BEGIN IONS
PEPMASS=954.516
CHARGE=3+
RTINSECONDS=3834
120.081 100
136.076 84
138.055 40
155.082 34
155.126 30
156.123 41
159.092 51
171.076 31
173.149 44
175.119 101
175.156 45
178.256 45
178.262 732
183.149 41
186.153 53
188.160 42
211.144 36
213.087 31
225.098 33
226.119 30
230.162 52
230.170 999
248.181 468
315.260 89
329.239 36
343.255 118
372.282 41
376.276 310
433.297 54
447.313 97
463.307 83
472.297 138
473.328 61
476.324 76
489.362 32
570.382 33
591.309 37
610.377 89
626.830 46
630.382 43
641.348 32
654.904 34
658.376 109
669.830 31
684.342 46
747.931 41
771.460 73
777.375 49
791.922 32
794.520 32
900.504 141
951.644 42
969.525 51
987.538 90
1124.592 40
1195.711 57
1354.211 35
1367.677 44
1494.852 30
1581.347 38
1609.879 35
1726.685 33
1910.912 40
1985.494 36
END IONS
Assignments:
120.08 immonium F
159.09 immonium W
230.17 whole tag
315.26 a1
343.26 b1
376.28 y1
447.31 y2
472.30 b2
476.32 y4^2+
626.83 b8^2+
630.38 a3
654.90 y7^2+
658.38 b3
684.34 b9^2+
747.93 y9^2+
771.46 b4
777.38 b11^2+
900.50 b5
951.64 y4
969.53 b6-H2O
987.54 b6
1124.59 b7
1195.71 y6
1367.68 b9
1494.85 y9
1609.88 y10
1910.91 b14
Candidate: (tmt)-IEWLESHQDADIEDFK(tmt)AK(tmt)
Reliability: 0.99
Molecular formula: C121[13C]12H204N27[15N]3O39
Share of listed intensity explained: 52%
Stretches of unproven order: A10-D11, E13-D14, F15-K16

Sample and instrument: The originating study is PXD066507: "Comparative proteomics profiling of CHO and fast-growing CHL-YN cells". Taxonomy: Cricetulus griseus. Sample details: tmt channels: CHO-K1-IgG cells, CHL-YN-IgG cells, lung tissue (triplicates); fraction: 12. The peptides come from proteins digested with trypsin. How were the spectra acquired? On Orbitrap Fusion Lumos, using HCD.